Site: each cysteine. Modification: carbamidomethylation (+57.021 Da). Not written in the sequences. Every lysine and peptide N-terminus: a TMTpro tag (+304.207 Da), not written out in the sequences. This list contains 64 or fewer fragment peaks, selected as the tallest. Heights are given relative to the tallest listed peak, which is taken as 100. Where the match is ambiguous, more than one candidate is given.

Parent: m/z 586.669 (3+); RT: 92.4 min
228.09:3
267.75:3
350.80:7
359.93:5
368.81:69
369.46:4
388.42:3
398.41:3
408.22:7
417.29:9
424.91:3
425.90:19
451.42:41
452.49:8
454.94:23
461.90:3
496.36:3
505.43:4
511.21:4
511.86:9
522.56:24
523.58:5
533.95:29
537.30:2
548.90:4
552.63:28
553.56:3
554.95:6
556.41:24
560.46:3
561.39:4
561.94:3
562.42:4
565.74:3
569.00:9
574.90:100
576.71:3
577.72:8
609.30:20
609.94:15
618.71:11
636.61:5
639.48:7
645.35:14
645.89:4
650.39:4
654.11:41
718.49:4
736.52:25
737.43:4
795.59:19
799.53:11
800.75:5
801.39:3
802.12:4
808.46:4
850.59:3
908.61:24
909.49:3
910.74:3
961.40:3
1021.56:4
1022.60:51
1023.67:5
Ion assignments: 451.42 y1 +K, 552.63 y2 +T, 639.48 y3 +S, 736.52 y4 +P, 368.81 y4^2+, 850.59 y5 +N, 425.90 y5^2+, 795.59 b4, 908.61 b5 +L, 454.94 b5^2+, 1022.60 b6 +N, 511.86 b6^2+, 560.46 b7^2+ +P, 654.11 b9^2+ +ST, 718.49 y4-H2O, 645.35 b9-H2O^2+, 505.43 a2, 452.49 y1 M+1, 553.56 y2 M+1, 737.43 y4 M+1, 909.49 b5 M+1, 1023.67 b6 M+1
Interpretation: VEDFLNPSTK (99%)
Mods: only the fixed ones | Formula: C67[13C]14H130N14[15N]4O24 | Monoisotopic mass: 1756.9856 Da | Bond coverage: 6 of 9 | Protein: EEF1A lysine methyltransferase 2 (Eef1akmt2, Q9D853) | Protein positions: 134-143 | Species: Mus musculus | Residues the ladder does not order: V1-F4

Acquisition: The sample originates from Mus musculus. Sample conditions: material: retina; mixed conditions: nine mouse strains at 4, 12 and 18 months, both sexes, plus pooled carrier channel. Digestion enzyme: trypsin. For these measurements the instrument was Orbitrap Eclipse and fragmentation was done by CID. Fragment tolerance: 0.5 m/z.